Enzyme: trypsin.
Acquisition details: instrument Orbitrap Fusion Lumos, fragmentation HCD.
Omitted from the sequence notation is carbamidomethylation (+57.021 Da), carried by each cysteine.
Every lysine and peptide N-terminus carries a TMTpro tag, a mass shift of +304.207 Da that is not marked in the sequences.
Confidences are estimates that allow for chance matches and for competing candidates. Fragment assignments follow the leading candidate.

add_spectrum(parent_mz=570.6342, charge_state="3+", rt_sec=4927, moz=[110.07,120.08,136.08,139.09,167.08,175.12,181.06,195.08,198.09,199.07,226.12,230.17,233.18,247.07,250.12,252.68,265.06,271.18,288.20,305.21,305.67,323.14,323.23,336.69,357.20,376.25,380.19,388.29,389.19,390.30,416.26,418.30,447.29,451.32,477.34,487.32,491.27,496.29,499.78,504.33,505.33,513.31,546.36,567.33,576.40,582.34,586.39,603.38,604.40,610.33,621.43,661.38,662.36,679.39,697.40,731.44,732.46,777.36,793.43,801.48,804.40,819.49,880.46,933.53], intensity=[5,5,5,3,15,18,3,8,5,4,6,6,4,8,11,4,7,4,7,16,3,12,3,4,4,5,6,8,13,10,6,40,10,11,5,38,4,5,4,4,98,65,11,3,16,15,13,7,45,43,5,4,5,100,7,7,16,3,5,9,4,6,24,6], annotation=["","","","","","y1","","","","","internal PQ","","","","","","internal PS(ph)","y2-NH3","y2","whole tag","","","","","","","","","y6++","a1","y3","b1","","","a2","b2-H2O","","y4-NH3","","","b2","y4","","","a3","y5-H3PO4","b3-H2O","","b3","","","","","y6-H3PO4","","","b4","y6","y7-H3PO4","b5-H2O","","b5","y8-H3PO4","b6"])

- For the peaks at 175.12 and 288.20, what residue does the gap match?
  Difference 113.08, in line with leucine or isoleucine (L/I) (residue mass 113.08).

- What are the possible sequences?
  * LSVQSNPS(ph)PQLR: 99%

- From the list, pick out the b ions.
  b1, b2, b3, b4, b5 and b6.

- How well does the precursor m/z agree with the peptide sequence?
  The mass error is -1.5 ppm, as the calculated m/z is 570.6351.